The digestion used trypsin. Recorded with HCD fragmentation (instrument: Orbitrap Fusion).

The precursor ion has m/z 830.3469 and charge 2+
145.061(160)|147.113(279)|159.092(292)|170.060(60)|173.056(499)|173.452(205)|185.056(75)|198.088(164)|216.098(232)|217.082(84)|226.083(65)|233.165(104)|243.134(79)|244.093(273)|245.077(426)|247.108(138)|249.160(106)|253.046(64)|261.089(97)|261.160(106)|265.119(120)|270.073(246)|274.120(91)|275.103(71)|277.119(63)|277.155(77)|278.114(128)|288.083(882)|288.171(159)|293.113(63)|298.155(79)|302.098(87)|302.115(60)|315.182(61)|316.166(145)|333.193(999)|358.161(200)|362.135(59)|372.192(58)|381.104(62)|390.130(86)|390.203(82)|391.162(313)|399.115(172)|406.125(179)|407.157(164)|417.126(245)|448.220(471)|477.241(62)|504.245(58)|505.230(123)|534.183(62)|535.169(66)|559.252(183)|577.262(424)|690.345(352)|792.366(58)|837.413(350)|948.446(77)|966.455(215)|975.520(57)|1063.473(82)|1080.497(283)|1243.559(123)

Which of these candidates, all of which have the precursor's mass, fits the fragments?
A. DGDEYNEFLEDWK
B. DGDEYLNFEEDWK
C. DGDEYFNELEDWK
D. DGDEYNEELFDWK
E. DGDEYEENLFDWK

Best fit: A
Counting the matched b and y ions gives 12 for A, 9 for B, 10 for C, 10 for D and 8 for E.

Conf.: 0.99
Assigned peaks:
y1 +K	147.11
y2 +W	333.19
y3 +D	448.22
y4 +E	577.26
y5 +L	690.35
y6 +F	837.41
y7 +E	966.46
y8 +N	1080.50
y9 +Y	1243.56
b2 +DG	173.06
b3 +D	288.08
b4 +E	417.13
y2-H2O	315.18
y2-NH3	316.17
y4-H2O	559.25
y7-H2O	948.45
y8-NH3	1063.47
b3-H2O	270.07
b4-H2O	399.12
a2	145.06
NE-CO internal	216.10
DE-CO internal	217.08
NE-H2O internal	226.08
FL-CO internal	233.17
LE internal	243.13
NE internal	244.09
DE internal	245.08
FL internal	261.16
EY-CO internal	265.12
DW-CO internal	274.12
EY-H2O internal	275.10
EF internal	277.12
YN internal	278.11
EY internal	293.11
GDE internal	302.10
DW internal	302.12
LED internal	358.16
EFL-H2O internal	372.19
EFL internal	390.20
NEF internal	391.16
EYN internal	407.16
NEFL internal	504.25
FLED internal	505.23
imm W	159.09